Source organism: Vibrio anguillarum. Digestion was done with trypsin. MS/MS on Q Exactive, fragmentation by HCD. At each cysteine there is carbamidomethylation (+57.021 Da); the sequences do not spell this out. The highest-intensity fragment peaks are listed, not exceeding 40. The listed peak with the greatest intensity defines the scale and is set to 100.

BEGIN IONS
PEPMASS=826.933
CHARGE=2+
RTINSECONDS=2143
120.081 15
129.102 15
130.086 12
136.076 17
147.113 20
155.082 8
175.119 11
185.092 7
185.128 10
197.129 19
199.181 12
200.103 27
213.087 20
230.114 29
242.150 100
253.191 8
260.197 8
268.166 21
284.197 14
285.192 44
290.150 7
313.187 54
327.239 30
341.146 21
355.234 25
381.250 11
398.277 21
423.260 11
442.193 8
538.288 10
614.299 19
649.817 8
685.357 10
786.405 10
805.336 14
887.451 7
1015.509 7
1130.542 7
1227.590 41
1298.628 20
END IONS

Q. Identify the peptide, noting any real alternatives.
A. AGLIAPDQTTFDYIK, 99%

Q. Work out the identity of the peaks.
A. y1 +K = 147.11, y2 +I = 260.20, y3 +Y = 423.26, y4 +D = 538.29, y5 +F = 685.36, y6 +T = 786.41, y7 +T = 887.45, y8 +Q = 1015.51, y9 +D = 1130.54, y10 +P = 1227.59, y10^2 = 614.30, y11 +A = 1298.63, y11^2 = 649.82, b3 +AGL = 242.15, b4 +I = 355.23, y1-H2O = 129.10, y1-NH3 = 130.09, a4 = 327.24, int(PD-CO) = 185.09, int(IA) = 185.13, int(PD) = 213.09, int(QT) = 230.11, int(GLI) = 284.20, int(PDQ) = 341.15, int(PDQT) = 442.19, F immonium = 120.08, Y immonium = 136.08

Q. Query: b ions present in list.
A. b3 and b4.

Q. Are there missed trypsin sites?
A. The peptide contains none.

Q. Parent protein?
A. 3-isopropylmalate dehydratase large subunit (leuC, A0AAW4AU12), residues 232 to 246.

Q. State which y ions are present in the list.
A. y1, y2, y3, y4, y5, y6, y7, y8, y9, y10 and y11.